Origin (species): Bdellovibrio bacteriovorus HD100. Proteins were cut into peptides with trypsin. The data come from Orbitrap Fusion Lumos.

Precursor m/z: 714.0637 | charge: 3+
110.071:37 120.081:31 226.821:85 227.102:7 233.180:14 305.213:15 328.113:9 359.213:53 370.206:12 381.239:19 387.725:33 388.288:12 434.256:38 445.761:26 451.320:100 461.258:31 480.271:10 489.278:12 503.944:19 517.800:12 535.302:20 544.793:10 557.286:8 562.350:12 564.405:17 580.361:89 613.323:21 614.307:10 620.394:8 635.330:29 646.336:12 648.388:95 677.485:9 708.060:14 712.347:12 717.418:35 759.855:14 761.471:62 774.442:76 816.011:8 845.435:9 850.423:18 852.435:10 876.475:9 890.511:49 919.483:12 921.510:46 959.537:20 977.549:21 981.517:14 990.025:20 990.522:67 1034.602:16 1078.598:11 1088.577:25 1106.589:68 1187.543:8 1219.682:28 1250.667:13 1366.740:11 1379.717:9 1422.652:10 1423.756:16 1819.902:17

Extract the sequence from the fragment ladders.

The precursor appears at m/z 714.0637 with charge 3+; its neutral mass is 2139.169 Da.

Start at 19.018 (water plus a proton) and follow the y series from the C-terminus:
y1 451.320: +432.302 = K(+304.21)
y2 580.361: +129.041 = E
y3 717.418: +137.057 = H
y4 774.442: +57.024 = G
y5 921.510: +147.068 = F
y6 1034.602: +113.092 = L/I
y8 1250.667: +216.065 = maybe D + T, or E + S; order not shown
y9 1379.717: +129.050 = E
The last y ion falls 760.46 short of MH+, which corresponds to a gap, not read here

b-ion ladder, read starting at the N-terminus, from a single proton (1.007):
b1 434.256: +433.249 = E with the terminal +304.21
b2 535.302: +101.046 = T
b3 648.388: +113.086 = L/I
b4 761.471: +113.083 = L/I
b5 890.511: +129.040 = E
b6 977.549: +87.038 = S
b7 1106.589: +129.040 = E
b8 1219.682: +113.093 = L/I
b9 1366.740: +147.058 = F
b10 1423.756: +57.016 = G
From the final b ion to the full peptide (MH+, water subtracted): 698.41 = a gap, not read here

This spectrum was matched to [TMTpro]-ETLLESELFGHEK[TMTpro], which has a computed mass of 2139.171 Da. The ladders do not distinguish L from I.

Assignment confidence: very strong
Peak annotations: 110.07 imm(H); 120.08 imm(F); 305.21 intact tag; 359.21 y3^2; 387.73 y4^2; 434.26 b1; 451.32 y1; 461.26 y5^2; 517.80 y6^2; 535.30 b2; 562.35 y2-H2O; 580.36 y2; 620.39 a3; 648.39 b3; 708.06 precursor-H2O^3; 717.42 y3; 761.47 b4; 774.44 y4; 845.44 b12^2; 890.51 b5; 921.51 y5; 959.54 b6-H2O; 977.55 b6; 1034.60 y6; 1078.60 a7; 1088.58 b7-H2O; 1106.59 b7; 1219.68 b8; 1250.67 y8; 1366.74 b9; 1379.72 y9; 1423.76 b10